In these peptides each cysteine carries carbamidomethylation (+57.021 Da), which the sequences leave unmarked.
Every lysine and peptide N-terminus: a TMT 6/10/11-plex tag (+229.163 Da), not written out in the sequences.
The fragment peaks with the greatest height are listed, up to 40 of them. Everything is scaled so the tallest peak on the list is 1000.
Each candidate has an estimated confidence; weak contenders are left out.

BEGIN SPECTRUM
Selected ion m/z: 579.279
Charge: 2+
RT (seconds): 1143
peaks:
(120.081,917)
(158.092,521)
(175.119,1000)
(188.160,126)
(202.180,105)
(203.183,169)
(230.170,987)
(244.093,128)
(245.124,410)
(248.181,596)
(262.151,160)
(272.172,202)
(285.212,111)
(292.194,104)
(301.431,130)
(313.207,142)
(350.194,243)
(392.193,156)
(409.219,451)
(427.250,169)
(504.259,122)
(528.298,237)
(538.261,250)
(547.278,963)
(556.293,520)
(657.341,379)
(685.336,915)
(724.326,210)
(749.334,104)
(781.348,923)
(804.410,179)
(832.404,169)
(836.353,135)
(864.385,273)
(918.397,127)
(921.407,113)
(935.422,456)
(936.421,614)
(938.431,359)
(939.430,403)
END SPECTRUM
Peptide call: M(+15.99)GGEEFSR - 99%
PTMs: oxidation on M1
Chemical formula: C45[13C]4H77N12[15N]O17S
Backbone bonds with an ion: 6 of 7
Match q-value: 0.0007
Stretches of unproven order: G3-E4
Ions assigned:
| m/z | ion |
|---|---|
| 120.081 | F immonium |
| 158.092 | y1-NH3 |
| 175.119 | y1 |
| 230.170 | tag ion |
| 244.093 | GGE internal |
| 245.124 | y2-NH3 |
| 262.151 | y2 |
| 392.193 | y3-NH3 |
| 409.219 | y3 |
| 427.250 | b3-CH4SO |
| 538.261 | y4 |
| 547.278 | precursor-CH4SO^2 |
| 556.293 | b4-CH4SO |
| 685.336 | b5-CH4SO |
| 724.326 | y6 |
| 749.334 | b5 |
| 781.348 | y7 |
| 832.404 | b6-CH4SO |

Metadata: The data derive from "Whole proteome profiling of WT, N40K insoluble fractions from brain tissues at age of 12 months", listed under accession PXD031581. Material from Mus musculus was analysed. Protein cleavage by trypsin. The peptide ions were fragmented by HCD; the mass spectrometer was Q Exactive HF.